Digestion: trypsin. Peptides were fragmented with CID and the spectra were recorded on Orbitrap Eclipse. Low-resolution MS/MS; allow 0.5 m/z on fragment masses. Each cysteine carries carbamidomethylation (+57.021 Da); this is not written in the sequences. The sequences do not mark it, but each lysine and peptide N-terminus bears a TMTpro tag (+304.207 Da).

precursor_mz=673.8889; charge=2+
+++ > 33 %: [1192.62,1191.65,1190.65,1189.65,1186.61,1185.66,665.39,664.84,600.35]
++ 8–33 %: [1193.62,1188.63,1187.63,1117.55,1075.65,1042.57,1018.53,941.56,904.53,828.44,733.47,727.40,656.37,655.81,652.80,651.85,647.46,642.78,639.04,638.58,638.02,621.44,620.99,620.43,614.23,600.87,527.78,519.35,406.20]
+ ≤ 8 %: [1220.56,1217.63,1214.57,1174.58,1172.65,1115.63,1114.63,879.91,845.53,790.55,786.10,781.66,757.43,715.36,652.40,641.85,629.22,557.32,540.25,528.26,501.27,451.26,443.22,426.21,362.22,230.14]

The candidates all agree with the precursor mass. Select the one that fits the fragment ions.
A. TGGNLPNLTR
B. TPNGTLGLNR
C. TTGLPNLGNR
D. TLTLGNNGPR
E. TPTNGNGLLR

Option D: TLTLGNNGPR. Counting the matched b and y ions gives 5 for A, 3 for B, 3 for C, 15 for D and 4 for E.

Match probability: 0.99
Peak annotations:
mz,ion
443.22,y4
557.32,y5
614.23,y6
727.40,y7
828.44,y8
941.56,y9
406.20,b1
519.35,b2
620.43,b3
733.47,b4
790.55,b5
904.53,b6
1018.53,b7
1075.65,b8
1172.65,b9
426.21,y4-17
540.25,y5-17
501.27,b2-18
715.36,b4-18
664.84,p-18(2+)